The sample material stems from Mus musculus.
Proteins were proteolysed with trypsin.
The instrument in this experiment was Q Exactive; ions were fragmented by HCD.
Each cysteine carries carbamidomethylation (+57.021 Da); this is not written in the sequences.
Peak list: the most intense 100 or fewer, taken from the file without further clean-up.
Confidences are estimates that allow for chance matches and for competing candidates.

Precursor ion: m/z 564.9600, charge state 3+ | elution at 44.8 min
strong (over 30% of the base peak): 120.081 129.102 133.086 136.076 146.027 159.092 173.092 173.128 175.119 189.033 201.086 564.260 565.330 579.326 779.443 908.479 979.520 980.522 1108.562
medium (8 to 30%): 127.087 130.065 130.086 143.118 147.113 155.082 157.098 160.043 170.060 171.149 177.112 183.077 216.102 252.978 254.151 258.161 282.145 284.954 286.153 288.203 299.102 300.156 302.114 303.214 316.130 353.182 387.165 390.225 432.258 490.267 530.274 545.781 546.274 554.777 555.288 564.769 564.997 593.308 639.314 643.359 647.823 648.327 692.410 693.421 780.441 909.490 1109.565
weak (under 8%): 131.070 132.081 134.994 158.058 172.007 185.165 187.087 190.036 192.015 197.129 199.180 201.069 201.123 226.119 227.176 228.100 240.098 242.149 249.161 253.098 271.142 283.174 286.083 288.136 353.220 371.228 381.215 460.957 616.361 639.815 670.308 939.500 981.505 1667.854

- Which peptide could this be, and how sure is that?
    EAVVWEAESLFEKR | 0.99

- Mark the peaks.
  175.119 [y_1+]; 303.214 [y_2+]; 432.258 [y_3+]; 579.326 [y_4+]; 692.410 [y_5+]; 779.443 [y_6+]; 390.225 [y_6++]; 908.479 [y_7+]; 979.520 [y_8+]; 490.267 [y_8++]; 1108.562 [y_9+]; 647.823 [y_10++]; 201.086 [b_2+]; 300.156 [b_3+]; 545.781 [y_9-H2O++]; 546.274 [y_9-NH3++]; 639.314 [y_10-NH3++]; 183.077 [b_2-H2O+]; 282.145 [b_3-H2O+]; 381.215 [b_4-H2O+]; 173.092 [a_2+]; 387.165 [internal WEA]; 120.081 [immonium F]; 159.092 [immonium W]; 639.815 [y_10-NH3++ iso1]; 648.327 [y_10++ iso1]; 780.441 [y_6+ iso1]; 909.490 [y_7+ iso1]; 980.522 [y_8+ iso1]; 1109.565 [y_9+ iso1]